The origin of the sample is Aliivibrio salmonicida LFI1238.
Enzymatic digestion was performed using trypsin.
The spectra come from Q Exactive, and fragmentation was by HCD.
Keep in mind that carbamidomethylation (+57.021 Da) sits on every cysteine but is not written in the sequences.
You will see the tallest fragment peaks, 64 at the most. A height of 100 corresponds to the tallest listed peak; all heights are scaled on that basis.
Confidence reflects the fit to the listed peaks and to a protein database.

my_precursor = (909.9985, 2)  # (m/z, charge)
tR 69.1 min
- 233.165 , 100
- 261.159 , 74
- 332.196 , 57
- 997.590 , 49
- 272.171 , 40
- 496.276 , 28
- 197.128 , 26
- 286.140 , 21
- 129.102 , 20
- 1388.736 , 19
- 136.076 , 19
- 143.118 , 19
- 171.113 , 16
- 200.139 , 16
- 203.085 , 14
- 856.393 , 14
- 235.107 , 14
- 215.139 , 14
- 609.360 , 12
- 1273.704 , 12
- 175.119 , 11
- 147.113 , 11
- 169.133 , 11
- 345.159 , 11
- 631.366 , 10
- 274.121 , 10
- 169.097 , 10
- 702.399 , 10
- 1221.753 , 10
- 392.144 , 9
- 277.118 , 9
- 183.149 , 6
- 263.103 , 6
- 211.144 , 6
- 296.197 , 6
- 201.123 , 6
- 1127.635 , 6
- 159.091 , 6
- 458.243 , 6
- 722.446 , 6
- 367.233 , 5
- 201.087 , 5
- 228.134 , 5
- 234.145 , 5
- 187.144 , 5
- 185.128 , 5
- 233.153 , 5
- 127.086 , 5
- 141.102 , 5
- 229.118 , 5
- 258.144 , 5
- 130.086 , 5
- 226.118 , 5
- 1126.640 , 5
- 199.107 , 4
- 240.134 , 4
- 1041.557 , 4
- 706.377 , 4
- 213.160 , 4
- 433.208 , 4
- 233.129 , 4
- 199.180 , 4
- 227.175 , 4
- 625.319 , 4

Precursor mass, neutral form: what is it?
(m/z − 1.00728) × 2 = 1817.982 Da.

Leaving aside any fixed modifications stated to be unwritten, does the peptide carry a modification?
No reportable modification.

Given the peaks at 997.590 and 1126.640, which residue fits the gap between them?
It works out to 129.050, which fits glutamate (E) (residue mass 129.043).

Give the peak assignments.
147.113 → y1+ +K
631.366 → y5+
702.399 → y6+ +A
997.590 → y9+ +PVV
1126.640 → y10+ +E
1273.704 → y11+ +F
1388.736 → y12+ +D
261.159 → b2+ +FI
332.196 → b3+ +A
129.102 → y1-H2O+
130.086 → y1-NH3+
258.144 → y2-H2O+
233.165 → a2+
143.118 → internal AV-CO
169.133 → internal PV-CO
171.113 → internal AV
185.128 → internal IA
197.128 → internal PV
199.180 → internal IL-CO
201.087 → internal AE
227.175 → internal IL
235.107 → internal DF-CO
263.103 → internal DF
277.118 → internal FE
286.140 → internal AVD
296.197 → internal PVV
367.233 → internal PVVA
392.144 → internal DFE
433.208 → internal AVDF
496.276 → internal PVVAE
609.360 → internal PVVAEI
1127.635 → y10+ isotope

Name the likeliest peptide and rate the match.
FIAVDFEPVVAEILEK (confidence 99%)

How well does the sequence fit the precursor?
Referenced to the computed m/z of 909.9980, the error is +0.5 ppm.

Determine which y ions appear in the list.
y1, y5, y6, y9, y10, y11 and y12.

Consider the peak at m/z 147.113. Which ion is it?
Ion y1+ is the peak at m/z 147.113: the last residue (K), charge 1+.